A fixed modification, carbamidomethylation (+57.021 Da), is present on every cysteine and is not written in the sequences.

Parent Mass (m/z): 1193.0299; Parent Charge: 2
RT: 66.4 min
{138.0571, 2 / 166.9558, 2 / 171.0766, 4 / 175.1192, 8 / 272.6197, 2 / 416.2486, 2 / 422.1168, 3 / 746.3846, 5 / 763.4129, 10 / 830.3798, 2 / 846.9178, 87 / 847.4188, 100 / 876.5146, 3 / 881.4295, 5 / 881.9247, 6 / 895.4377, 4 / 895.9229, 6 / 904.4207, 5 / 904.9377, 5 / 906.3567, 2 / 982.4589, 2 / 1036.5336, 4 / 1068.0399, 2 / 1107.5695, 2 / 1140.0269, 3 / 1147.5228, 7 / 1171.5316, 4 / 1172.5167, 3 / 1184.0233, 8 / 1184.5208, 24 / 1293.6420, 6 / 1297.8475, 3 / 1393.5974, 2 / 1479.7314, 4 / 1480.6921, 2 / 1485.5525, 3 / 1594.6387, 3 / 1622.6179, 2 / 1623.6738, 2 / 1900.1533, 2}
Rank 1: CTCVGN(deam)GRGEWACIPYSQLR (90%)
Elemental formula: C99H153N31O32S3
Error: -0.3 ppm
Share of listed intensity explained: 80%
Backbone bonds with an ion: 9 of 19
From protein: Fibronectin (Fn1, P11276)
Taxon: Mus musculus
Order not shown by the fragments: C1-C3, V4-G5, G7-R8, G9-E10, C13-I14, P15-L19
Peak identities: [(175.1192, "y1"), (422.1168, "b3"), (746.3846, "y6-NH3"), (763.4129, "y6"), (846.9178, "y14²⁺"), (847.4188, "y14²⁺+i"), (895.4377, "y15-H2O²⁺"), (895.9229, "y15-NH3²⁺"), (904.4207, "y15²⁺"), (906.3567, "b8"), (982.4589, "y17²⁺"), (1036.5336, "y8"), (1107.5695, "y9"), (1184.0233, "prec-H2O²⁺"), (1184.5208, "prec-NH3²⁺"), (1293.6420, "y10"), (1479.7314, "y12")]

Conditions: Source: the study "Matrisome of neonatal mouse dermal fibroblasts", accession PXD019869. In terms of species, the sample is from Mus musculus. Experimental condition: material: extracellular matrix deposited by neonatal dermal fibroblasts; genotype: wild type; extract: decellularized matrix, urea solubilized, deglycosylated, Lys-C/trypsin digest. enzyme=trypsin. The data come from LTQ Orbitrap Velos.